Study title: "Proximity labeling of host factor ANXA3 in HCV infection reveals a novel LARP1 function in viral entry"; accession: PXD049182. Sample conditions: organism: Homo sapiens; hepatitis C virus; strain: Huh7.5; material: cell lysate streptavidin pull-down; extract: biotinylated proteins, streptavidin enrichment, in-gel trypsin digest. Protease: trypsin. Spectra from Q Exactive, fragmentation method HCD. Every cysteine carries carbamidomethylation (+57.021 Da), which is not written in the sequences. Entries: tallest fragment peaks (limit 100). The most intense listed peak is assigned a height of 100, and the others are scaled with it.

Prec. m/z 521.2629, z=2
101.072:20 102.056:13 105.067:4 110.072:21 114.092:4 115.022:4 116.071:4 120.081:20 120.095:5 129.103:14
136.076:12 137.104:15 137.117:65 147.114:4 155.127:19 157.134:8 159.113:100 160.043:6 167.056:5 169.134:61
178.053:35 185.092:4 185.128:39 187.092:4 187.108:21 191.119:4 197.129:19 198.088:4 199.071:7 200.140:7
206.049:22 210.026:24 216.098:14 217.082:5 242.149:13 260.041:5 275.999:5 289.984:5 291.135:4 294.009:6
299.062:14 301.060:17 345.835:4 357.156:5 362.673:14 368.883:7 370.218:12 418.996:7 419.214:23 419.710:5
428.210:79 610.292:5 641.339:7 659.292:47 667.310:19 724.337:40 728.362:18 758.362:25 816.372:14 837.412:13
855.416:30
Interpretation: SVPVCESQK[Label:13C(6)15N(2)]
Estimated confidence: confident
Also possible: none close
Chemical formula: C36[13C]6H72N10[15N]2O16S | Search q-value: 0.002 | Protein: Chromosome alignment-maintaining phosphoprotein 1 (CHAMP1, Q96JM3) | Protein positions: 190-198 | Observed mass: 1040.511 Da | Residues whose order the peaks leave open: S1-V2, C5-E6, S7-Q8
Identified fragments: a2+ 159.11, y7++ 428.21, y1-H2O+ 137.12, y5+ 659.29, y7+ 855.42, y6+ 758.36, b2+ 187.11, immonium Q 101.07, y1+ 155.13, immonium E 102.06, y3+ 370.22